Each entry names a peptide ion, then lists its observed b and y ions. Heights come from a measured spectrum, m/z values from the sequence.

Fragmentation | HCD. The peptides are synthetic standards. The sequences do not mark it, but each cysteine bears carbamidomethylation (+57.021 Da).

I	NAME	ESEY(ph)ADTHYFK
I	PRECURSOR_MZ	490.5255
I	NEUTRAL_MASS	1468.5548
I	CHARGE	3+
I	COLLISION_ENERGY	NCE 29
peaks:
147.11 | 42.0 "y1"
217.08 | 12.0 "b2"
294.18 | 35.0 "y2"
297.66 | 24.0 "y4 2+"
348.18 | 100.0 "y5 2+"
405.69 | 19.0 "y6 2+"
441.21 | 50.0 "y7 2+"
457.24 | 52.0 "y3"
562.73 | 89.0 "y8 2+"
594.30 | 24.0 "y4"
627.25 | 18.0 "y9 2+"
670.76 | 13.0 "y10 2+"
695.35 | 21.0 "y5"
810.38 | 23.0 "y6"
881.42 | 19.0 "y7"
1124.44 | 7.0 "y8"
$$$$

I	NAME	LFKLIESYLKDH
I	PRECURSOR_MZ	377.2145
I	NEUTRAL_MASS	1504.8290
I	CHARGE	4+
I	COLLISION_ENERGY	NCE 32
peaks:
156.08 | 100.0 "y1"
271.10 | 81.0 "y2"
381.69 | 11.0 "y6 2+"
389.25 | 19.0 "b3"
399.20 | 62.0 "y3"
502.34 | 15.0 "b4"
502.76 | 9.0 "y8 2+"
512.28 | 65.0 "y4"
623.35 | 10.0 "y10 2+"
675.35 | 31.0 "y5"
762.38 | 36.0 "y6"
891.42 | 55.0 "y7"
1004.50 | 9.0 "y8"
$$$$

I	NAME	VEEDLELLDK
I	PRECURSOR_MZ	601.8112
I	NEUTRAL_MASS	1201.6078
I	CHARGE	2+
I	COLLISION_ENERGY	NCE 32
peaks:
147.11 | 30.0 "y1"
229.12 | 100.0 "b2"
262.14 | 27.0 "y2"
358.16 | 28.0 "b3"
375.22 | 24.0 "y3"
488.31 | 33.0 "y4"
617.35 | 22.0 "y5"
730.43 | 13.0 "y6"
828.40 | 11.0 "b7"
845.46 | 22.0 "y7"
974.50 | 89.0 "y8"
1103.55 | 31.0 "y9"
$$$$

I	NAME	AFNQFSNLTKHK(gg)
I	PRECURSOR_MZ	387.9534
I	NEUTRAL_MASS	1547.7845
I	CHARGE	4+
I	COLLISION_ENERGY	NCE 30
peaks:
219.11 | 68.0 "b2"
261.16 | 44.0 "y1"
263.66 | 4.0 "y3 2+"
314.18 | 22.0 "y4 2+"
333.16 | 34.0 "b3"
370.72 | 41.0 "y5 2+"
398.21 | 99.0 "y2"
427.75 | 29.0 "y6 2+"
461.21 | 38.0 "b4"
471.26 | 74.0 "y7 2+"
526.31 | 39.0 "y3"
544.80 | 32.0 "y8 2+"
608.28 | 10.0 "b5"
627.36 | 100.0 "y4"
665.85 | 7.0 "y10 2+"
740.44 | 39.0 "y5"
854.48 | 13.0 "y6"
941.52 | 10.0 "y7"
$$$$

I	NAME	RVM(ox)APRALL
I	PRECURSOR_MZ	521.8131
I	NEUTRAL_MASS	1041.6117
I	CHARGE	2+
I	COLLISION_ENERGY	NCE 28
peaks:
132.10 | 30.5 "y1"
245.19 | 35.8 "y2"
256.18 | 6.3 "b2"
364.21 | 92.6 "b6 2+"
399.72 | 32.6 "b7 2+"
403.21 | 7.4 "b3"
456.27 | 100.0 "b8 2+"
474.25 | 29.5 "b4"
569.38 | 20.0 "y5"
640.41 | 16.8 "y6"
787.45 | 11.6 "y7"
886.52 | 24.2 "y8"
$$$$

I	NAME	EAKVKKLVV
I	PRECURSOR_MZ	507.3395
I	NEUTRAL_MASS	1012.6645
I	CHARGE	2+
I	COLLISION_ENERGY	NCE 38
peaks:
118.09 | 38.5 "y1"
201.09 | 13.8 "b2"
217.15 | 100.0 "y2"
329.18 | 23.1 "b3"
330.24 | 3.1 "y3"
342.72 | 4.6 "b6 2+"
399.27 | 13.8 "b7 2+"
407.30 | 35.4 "y7 2+"
428.25 | 66.2 "b4"
442.82 | 26.1 "y8 2+"
448.80 | 49.2 "b8 2+"
458.33 | 38.5 "y4"
556.35 | 13.8 "b5"
586.43 | 56.9 "y5"
684.44 | 18.5 "b6"
685.50 | 40.0 "y6"
797.52 | 30.8 "b7"
813.59 | 15.4 "y7"
896.59 | 7.7 "b8"
$$$$

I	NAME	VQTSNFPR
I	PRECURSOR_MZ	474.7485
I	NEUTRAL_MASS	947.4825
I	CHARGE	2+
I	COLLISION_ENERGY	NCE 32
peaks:
175.12 | 5.0 "y1"
228.13 | 22.0 "b2"
272.17 | 16.0 "y2"
329.18 | 2.0 "b3"
416.21 | 19.0 "b4"
419.24 | 8.0 "y3"
533.28 | 8.0 "y4"
620.32 | 22.0 "y5"
721.36 | 100.0 "y6"
849.42 | 10.0 "y7"
$$$$

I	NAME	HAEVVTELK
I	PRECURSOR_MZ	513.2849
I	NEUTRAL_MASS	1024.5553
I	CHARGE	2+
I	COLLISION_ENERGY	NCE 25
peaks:
147.11 | 35.0 "y1"
209.10 | 85.0 "b2"
260.20 | 81.0 "y2"
338.15 | 16.0 "b3"
437.21 | 17.0 "b4"
490.29 | 11.0 "y4"
536.28 | 17.0 "b5"
589.36 | 13.0 "y5"
637.33 | 8.0 "b6"
688.42 | 22.0 "y6"
766.37 | 83.0 "b7"
817.47 | 100.0 "y7"
879.46 | 38.0 "b8"
888.50 | 90.0 "y8"
$$$$

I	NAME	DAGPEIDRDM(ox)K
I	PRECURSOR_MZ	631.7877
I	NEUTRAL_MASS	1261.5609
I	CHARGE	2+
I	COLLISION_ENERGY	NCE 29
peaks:
147.11 | 8.0 "y1"
187.07 | 27.0 "b2"
244.09 | 12.0 "b3"
294.15 | 46.0 "y2"
409.18 | 3.0 "y3"
470.19 | 4.0 "b5"
510.24 | 68.0 "y8 2+"
538.76 | 100.0 "y9 2+"
565.28 | 16.0 "y4"
574.27 | 48.0 "y10 2+"
680.30 | 22.0 "y5"
698.30 | 3.0 "b7"
793.39 | 14.0 "y6"
854.40 | 4.0 "b8"
922.43 | 6.0 "y7"
969.43 | 52.0 "b9"
1019.48 | 15.0 "y8"
1076.50 | 14.0 "y9"
1116.46 | 4.0 "b10"
$$$$

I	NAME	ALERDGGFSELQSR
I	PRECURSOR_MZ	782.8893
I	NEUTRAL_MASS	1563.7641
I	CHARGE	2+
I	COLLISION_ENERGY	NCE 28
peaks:
175.12 | 34.7 "y1"
185.13 | 16.3 "b2"
262.15 | 12.2 "y2"
390.21 | 12.2 "y3"
470.27 | 20.4 "b4"
503.29 | 63.3 "y4"
531.75 | 4.1 "b10 2+"
585.30 | 93.9 "b5"
626.31 | 100.0 "y11 2+"
632.34 | 12.2 "y5"
642.32 | 4.1 "b6"
652.32 | 4.1 "b12 2+"
695.83 | 4.1 "b13 2+"
699.34 | 6.1 "b7"
719.37 | 24.5 "y6"
846.41 | 12.2 "b8"
866.44 | 4.1 "y7"
923.46 | 10.2 "y8"
933.44 | 4.1 "b9"
980.48 | 91.8 "y9"
1062.49 | 55.1 "b10"
1095.51 | 36.7 "y10"
1175.57 | 20.4 "b11"
1303.63 | 18.4 "b12"
1390.66 | 10.2 "b13"
$$$$

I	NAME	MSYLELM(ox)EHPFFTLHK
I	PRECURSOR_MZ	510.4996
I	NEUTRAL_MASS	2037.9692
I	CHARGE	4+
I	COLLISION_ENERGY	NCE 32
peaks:
147.11 | 49.0 "y1"
219.08 | 63.0 "b2"
249.66 | 5.0 "y4 2+"
284.17 | 77.0 "y2"
382.14 | 49.0 "b3"
397.26 | 26.0 "y3"
434.88 | 4.0 "y10 3+"
445.25 | 31.0 "y7 2+"
472.58 | 3.0 "y11 3+"
495.23 | 19.0 "b4"
498.30 | 32.0 "y4"
513.78 | 21.0 "y8 2+"
553.29 | 3.0 "y13 3+"
578.30 | 20.0 "y9 2+"
645.37 | 23.0 "y5"
651.82 | 67.0 "y10 2+"
708.36 | 86.0 "y11 2+"
737.35 | 4.0 "b6"
771.34 | 5.0 "b12 2+"
772.88 | 69.0 "y12 2+"
792.44 | 14.0 "y6"
829.42 | 52.0 "y13 2+"
889.49 | 100.0 "y7"
1026.55 | 16.0 "y8"
1155.59 | 11.0 "y9"
1302.63 | 3.0 "y10"
1657.84 | 2.0 "y13"
$$$$

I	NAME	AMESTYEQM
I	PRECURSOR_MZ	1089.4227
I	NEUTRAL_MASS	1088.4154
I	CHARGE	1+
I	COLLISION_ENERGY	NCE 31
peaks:
150.06 | 17.9 "y1"
203.08 | 76.9 "b2"
278.12 | 62.8 "y2"
332.13 | 100.0 "b3"
407.16 | 14.1 "y3"
419.16 | 19.2 "b4"
520.21 | 17.9 "b5"
570.22 | 16.7 "y4"
683.27 | 16.7 "b6"
$$$$

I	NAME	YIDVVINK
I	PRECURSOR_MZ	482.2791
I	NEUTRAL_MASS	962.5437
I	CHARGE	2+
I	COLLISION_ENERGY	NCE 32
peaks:
147.11 | 9.0 "y1"
261.16 | 60.0 "y2"
277.15 | 18.0 "b2"
374.24 | 43.0 "y3"
392.18 | 16.0 "b3"
473.31 | 25.0 "y4"
491.25 | 3.0 "b4"
572.38 | 18.0 "y5"
687.40 | 100.0 "y6"
800.49 | 17.0 "y7"
$$$$